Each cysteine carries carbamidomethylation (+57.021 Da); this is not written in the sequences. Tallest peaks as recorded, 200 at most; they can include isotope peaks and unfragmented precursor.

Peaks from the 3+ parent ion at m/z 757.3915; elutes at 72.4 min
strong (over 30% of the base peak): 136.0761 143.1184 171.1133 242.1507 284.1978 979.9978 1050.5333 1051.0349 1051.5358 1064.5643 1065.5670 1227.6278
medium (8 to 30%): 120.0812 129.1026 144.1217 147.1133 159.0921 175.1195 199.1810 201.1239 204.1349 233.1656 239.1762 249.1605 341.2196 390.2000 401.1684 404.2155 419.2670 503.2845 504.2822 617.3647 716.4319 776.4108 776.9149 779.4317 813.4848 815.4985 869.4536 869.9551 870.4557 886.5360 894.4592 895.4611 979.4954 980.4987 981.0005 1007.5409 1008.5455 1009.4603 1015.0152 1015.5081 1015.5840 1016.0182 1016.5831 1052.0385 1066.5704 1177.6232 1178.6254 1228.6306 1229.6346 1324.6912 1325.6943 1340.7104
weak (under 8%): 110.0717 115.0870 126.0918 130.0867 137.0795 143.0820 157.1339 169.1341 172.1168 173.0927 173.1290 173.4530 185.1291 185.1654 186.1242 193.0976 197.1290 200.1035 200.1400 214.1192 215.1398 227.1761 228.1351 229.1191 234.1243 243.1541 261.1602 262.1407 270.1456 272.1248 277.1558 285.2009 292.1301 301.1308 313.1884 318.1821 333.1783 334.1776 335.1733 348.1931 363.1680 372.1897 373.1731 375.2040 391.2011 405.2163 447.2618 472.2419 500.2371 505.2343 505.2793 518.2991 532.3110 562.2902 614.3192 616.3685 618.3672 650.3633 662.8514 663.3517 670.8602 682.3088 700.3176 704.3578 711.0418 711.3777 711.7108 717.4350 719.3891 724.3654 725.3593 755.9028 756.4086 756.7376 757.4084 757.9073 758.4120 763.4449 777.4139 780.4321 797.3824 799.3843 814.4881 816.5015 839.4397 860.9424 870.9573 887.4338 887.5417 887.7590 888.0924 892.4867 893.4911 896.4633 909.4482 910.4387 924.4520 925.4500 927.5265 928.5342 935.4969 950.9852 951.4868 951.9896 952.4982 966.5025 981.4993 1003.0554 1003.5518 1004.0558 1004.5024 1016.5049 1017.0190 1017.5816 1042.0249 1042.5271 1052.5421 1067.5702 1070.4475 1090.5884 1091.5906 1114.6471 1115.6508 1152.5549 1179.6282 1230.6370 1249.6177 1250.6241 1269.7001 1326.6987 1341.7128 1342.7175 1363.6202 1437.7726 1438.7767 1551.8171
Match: unidentified

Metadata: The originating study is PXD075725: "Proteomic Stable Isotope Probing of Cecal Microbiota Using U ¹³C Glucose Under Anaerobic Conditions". The sample: organism: mouse cecal microbiota; treatment: 100% U-13C glucose labelling; medium: deoxygenated M9 medium with 0.3 g/L sodium thioglycolate; setting: anaerobic incubation. Protease: trypsin. Which instrument and fragmentation? Orbitrap Fusion Lumos and HCD.